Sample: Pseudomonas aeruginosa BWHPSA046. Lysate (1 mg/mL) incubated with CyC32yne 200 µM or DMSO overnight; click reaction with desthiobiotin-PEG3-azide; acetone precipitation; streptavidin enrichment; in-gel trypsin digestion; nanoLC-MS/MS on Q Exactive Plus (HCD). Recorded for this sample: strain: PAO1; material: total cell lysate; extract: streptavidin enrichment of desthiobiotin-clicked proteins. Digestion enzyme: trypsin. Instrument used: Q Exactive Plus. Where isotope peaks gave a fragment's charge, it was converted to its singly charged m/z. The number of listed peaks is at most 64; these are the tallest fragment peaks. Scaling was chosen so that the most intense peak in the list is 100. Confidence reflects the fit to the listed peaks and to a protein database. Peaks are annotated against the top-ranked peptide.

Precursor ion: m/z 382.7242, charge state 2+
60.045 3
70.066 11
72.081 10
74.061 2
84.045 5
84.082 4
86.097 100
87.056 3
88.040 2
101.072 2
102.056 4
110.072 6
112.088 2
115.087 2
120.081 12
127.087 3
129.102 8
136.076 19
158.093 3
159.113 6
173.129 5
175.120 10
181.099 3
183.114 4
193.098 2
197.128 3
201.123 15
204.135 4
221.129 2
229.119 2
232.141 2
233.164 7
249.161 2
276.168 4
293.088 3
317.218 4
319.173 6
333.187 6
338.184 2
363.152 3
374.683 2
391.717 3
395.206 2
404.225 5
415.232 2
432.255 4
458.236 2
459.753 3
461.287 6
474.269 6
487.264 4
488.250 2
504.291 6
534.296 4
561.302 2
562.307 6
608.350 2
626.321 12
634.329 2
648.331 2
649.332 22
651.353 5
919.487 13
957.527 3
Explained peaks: 60.045 immonium S; 84.082 immonium K-17; 86.097 immonium L/I; 112.088 immonium R-17; 120.081 immonium F; 158.093 y1-17; 175.120 y1; 232.141 y2; 233.164 a2; 319.173 y3; 487.264 y5-17; 504.291 y5; 634.329 y6-17; 651.353 y6
Plausible peptides:
#1 LFKGSGR (0.95)
Mods: none
Elemental formula: C34H57N11O9
Calculated mass: 763.4341 Da
Intensity explained: 40%
Protein's organism: Pseudomonas aeruginosa
Observed mass: 763.434 Da
Order not fixed by the main ion series: K3-G4